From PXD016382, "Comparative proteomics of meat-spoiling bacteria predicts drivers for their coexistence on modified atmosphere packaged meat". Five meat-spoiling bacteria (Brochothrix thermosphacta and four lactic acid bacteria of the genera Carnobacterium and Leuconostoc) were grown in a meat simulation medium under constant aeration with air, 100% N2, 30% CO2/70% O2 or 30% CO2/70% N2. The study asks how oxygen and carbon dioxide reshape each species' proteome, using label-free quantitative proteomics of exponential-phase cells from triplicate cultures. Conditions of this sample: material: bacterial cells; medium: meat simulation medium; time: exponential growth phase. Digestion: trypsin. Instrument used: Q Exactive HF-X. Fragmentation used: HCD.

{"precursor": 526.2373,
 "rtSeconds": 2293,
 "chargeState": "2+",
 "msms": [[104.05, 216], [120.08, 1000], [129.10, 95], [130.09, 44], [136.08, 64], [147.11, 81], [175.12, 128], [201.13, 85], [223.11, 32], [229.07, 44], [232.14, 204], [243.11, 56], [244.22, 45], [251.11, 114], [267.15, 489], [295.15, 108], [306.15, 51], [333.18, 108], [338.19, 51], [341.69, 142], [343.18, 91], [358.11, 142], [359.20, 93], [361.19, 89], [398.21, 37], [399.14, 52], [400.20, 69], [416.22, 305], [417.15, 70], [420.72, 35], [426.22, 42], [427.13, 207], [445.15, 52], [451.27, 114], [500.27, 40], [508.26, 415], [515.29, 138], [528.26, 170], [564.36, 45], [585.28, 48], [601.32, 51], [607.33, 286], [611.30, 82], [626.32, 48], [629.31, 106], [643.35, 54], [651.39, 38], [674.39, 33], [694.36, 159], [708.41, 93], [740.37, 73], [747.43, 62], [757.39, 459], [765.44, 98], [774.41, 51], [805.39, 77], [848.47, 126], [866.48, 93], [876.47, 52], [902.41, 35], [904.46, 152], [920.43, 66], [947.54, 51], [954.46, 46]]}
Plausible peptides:
* MN[Ammonia-loss]ESVFEGR (medium)
Fragment annotation: [(120.08, "immonium F"), (508.26, "y4"), (607.33, "y5"), (104.05, "immonium M"), (427.13, "b4-H2O"), (232.14, "y2"), (694.36, "y6"), (358.11, "b3"), (175.12, "y1"), (343.18, "y3-H2O"), (361.19, "y3"), (805.39, "y7-H2O"), (417.15, "a4"), (920.43, "y8"), (445.15, "b4"), (229.07, "b2"), (902.41, "y8-H2O")]